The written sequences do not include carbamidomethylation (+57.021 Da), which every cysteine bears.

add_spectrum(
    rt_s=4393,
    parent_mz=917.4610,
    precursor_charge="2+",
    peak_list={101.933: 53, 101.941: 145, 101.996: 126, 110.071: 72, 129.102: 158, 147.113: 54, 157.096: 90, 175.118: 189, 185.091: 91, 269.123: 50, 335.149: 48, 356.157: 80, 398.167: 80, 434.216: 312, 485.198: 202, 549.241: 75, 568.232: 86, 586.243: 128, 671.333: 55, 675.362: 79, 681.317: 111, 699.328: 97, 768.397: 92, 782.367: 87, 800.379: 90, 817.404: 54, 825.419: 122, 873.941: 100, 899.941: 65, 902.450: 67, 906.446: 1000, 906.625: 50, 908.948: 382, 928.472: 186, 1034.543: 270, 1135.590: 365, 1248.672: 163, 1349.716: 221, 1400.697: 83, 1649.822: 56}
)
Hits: {"SPNGETLTKPFLDVCR": 0.99}
Molecular formula: C79H128N22O26S | Calculated mass: 1832.9091 Da | Bond coverage: 13 of 15 | Source protein: Glycolipid transfer protein domain-containing protein (AXG93_4332s1210, A0A176W3L3) | Protein's organism: Marchantia polymorpha | Precursor neutral mass: 1832.907 Da | Residues the ladder does not order: P10-L12
Peaks accounted for:
* 175.118 = y(1)
* 335.149 = y(2)
* 434.216 = y(3)
* 549.241 = y(4)
* 906.446 = y(7)
* 1034.543 = y(8)
* 1135.590 = y(9)
* 1248.672 = y(10)
* 1349.716 = y(11)
* 675.362 = y(11)^2
* 768.397 = y(13)^2
* 1649.822 = y(14)
* 825.419 = y(14)^2
* 873.941 = y(15)^2
* 185.091 = b(2)
* 356.157 = b(4)
* 485.198 = b(5)
* 586.243 = b(6)
* 699.328 = b(7)
* 800.379 = b(8)
* 928.472 = b(9)
* 1400.697 = b(13)
* 568.232 = b(6)-18
* 681.317 = b(7)-18
* 782.367 = b(8)-18
* 157.096 = a(2)
* 671.333 = a(7)
* 908.948 = precursor-17^2
* 269.123 = internal PNG
* 398.167 = internal PNGE

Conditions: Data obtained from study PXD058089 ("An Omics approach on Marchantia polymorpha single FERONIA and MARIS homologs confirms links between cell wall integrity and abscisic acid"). The sample analysed here came from Marchantia polymorpha. The sample: run type: fraction series; material: thallus with rhizoids; pooled conditions: Tak-1, Tak-2, Mpfer-1, Mpmri-1; extract: strong cation exchange fractionation; fraction: SCX fraction 8. Digestion: trypsin. The fragmentation method was HCD, and the measurements were made on Q Exactive Plus.